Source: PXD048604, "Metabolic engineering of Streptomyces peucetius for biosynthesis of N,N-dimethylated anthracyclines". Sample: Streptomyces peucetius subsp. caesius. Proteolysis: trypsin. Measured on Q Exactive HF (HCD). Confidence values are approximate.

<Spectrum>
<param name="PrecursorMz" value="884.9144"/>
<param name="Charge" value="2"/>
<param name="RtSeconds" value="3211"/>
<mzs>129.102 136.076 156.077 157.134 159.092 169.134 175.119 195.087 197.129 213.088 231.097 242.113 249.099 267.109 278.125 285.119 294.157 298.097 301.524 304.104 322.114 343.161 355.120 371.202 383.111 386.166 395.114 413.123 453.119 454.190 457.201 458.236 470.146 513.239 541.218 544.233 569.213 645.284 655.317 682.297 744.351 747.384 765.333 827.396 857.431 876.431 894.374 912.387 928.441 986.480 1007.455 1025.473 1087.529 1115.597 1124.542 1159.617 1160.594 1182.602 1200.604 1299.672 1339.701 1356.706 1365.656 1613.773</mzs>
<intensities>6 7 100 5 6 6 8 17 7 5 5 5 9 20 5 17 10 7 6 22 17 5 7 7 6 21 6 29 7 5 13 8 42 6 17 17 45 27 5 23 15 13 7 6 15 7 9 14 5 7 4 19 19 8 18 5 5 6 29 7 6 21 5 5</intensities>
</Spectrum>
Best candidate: DC[Carbamidomethyl]HGVLTELVTSATEH (prob. 99%)
Monoisotopic mass: 1767.8098 Da; Precursor mass error: +2.5 ppm; From protein: Methylmalonyl-CoA epimerase (mce, A0ABY6IBQ7); Protein positions: 127-142
Fragment assignments:
- 156.077: y1+
- 195.087: internal-HG
- 213.088: internal-TE-H2O
- 231.097: internal-TE
- 267.109: y2-H2O+
- 285.119: y2+
- 294.157: internal-HGV
- 298.097: internal-C[Carbamidomethyl]H
- 355.120: internal-C[Carbamidomethyl]HG
- 386.166: y3+
- 395.114: b3-H2O+
- 413.123: b3+
- 457.201: y4+
- 470.146: b4+
- 513.239: b9++
- 541.218: a5+
- 544.233: y5+
- 569.213: b5+
- 645.284: y6+
- 682.297: b6+
- 744.351: y7+
- 747.384: y14++
- 765.333: b7-H2O+
- 827.396: y15++
- 857.431: y8+
- 894.374: b8-H2O+
- 912.387: b8+
- 986.480: y9+
- 1007.455: b9-H2O+
- 1025.473: b9+
- 1087.529: y10+
- 1124.542: b10+
- 1182.602: y11-H2O+
- 1200.604: y11+
- 1299.672: y12+
- 1356.706: y13+
- 1365.656: b13-H2O+